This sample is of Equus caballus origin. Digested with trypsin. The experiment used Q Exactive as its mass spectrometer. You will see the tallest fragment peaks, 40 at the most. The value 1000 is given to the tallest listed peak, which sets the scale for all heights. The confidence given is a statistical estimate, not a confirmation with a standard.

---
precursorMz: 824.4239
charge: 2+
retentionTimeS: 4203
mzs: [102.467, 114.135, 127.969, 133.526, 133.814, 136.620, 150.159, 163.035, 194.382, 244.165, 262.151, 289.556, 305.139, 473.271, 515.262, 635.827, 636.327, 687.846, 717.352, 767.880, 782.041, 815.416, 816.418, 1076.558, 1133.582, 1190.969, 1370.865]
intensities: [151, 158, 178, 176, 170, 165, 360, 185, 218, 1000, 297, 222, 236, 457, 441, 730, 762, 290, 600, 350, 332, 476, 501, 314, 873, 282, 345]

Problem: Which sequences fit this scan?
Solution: {"LTYHGFVLEDAASPK": "98%"}

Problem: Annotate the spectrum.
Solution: y2 244.165, y5 473.271, b4 515.262, y12^2 635.827, y12^2 M+1 636.327, y14^2 767.880, p-H2O^2 815.416, y10 1076.558, y11 1133.582

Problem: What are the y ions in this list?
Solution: y2, y5, y10, y11, y12 and y14.

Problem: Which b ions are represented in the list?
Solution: b4.

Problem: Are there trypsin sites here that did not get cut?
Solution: There are none.